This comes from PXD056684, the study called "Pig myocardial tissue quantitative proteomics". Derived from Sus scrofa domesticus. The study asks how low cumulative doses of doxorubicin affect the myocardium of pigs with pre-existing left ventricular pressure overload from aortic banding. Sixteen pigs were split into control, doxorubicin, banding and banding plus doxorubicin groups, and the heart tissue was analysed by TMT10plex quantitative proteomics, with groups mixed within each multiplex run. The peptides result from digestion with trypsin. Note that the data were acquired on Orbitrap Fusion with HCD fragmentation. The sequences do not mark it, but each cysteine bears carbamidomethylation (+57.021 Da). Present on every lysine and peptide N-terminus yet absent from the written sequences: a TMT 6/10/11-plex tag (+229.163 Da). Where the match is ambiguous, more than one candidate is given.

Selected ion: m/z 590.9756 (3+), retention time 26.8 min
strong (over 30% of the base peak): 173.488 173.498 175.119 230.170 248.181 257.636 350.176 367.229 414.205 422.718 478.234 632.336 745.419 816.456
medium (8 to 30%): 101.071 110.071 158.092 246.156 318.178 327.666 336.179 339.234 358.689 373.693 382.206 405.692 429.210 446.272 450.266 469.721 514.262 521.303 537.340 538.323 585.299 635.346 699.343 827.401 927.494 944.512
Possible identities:
- HM[+15.9949]ANQQALGELSAR: very strong, 99%
Calculated monoisotopic mass: 1769.9046 Da
Matched intensity: 71%
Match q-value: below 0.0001
Neutral mass: 1769.905 Da
Ions assigned:
* 101.071 = immonium Q
* 110.071 = immonium H
* 158.092 = y1-NH3
* 175.119 = y1
* 230.170 = cleaved tag
* 246.156 = y2
* 257.636 = b2++
* 339.234 = a1
* 350.176 = b4++
* 367.229 = b1
* 405.692 = b5-NH3++
* 414.205 = b5++
* 446.272 = y4
* 450.266 = b2-CH4SO
* 469.721 = b6-NH3++
* 478.234 = b6++
* 514.262 = b2
* 521.303 = b3-CH4SO
* 585.299 = b3
* 632.336 = y6
* 635.346 = b4-CH4SO
* 699.343 = b4
* 745.419 = y7
* 816.456 = y8
* 827.401 = b5
* 927.494 = y9-NH3
* 944.512 = y9